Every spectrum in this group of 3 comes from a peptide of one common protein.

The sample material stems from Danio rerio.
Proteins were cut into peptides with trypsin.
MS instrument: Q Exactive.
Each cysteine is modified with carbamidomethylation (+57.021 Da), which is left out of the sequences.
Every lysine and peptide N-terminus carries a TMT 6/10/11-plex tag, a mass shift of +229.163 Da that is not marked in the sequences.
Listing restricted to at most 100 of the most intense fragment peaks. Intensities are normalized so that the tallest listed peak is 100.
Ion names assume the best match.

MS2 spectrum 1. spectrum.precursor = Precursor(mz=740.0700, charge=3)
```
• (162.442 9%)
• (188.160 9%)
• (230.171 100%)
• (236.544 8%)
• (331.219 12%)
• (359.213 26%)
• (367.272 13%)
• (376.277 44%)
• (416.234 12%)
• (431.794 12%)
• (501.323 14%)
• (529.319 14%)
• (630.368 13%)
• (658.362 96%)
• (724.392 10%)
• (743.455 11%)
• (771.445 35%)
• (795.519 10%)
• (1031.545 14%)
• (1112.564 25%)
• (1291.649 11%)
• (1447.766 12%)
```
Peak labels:
230.17  tag ion
658.36  b4
376.28  y1
771.45  b5
359.21  b1
1112.56  b8
501.32  a3
529.32  b3
630.37  a4
367.27  y2(2+)
416.23  b2
331.22  a1
1447.77  y8
431.79  y3(2+)
743.46  a5
724.39  y8(2+)
First choice: EGLELPEDEDEKK, probability 99%

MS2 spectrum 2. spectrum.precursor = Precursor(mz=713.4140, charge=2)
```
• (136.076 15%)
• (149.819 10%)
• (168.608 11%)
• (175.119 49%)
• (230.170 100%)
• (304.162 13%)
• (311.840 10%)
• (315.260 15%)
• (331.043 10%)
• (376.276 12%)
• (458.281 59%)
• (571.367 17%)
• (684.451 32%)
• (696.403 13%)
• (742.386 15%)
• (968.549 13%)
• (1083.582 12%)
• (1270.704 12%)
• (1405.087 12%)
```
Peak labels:
230.17  tag ion
458.28  b2
175.12  y1
684.45  b4
571.37  b3
315.26  a1
742.39  y6
968.55  y8
304.16  y2
1083.58  y9
First choice: IDIIPNVQER, probability 99%

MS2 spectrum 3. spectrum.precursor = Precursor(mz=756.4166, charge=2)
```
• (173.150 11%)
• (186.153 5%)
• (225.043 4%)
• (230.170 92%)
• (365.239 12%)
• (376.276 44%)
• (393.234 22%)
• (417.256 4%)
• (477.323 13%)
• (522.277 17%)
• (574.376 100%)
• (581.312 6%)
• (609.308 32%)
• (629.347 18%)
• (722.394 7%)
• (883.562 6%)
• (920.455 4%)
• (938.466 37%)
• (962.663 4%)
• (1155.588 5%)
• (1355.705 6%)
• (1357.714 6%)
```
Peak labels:
574.38  y3
230.17  tag ion
376.28  y1
938.47  b6
609.31  b3
393.23  b1
522.28  b2
477.32  y2
365.24  a1
722.39  b4
581.31  a3
920.46  b6-H2O
First choice: YESLTDPTK, probability 99%

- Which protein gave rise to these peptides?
  Heat shock protein HSP 90-beta (hsp90ab1, O57521).

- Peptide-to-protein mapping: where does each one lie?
  YESLTDPTK (55-63), IDIIPNVQER (72-81), EGLELPEDEDEKK (538-550).

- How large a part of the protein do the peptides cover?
  32 of the 725 residues, or 4%.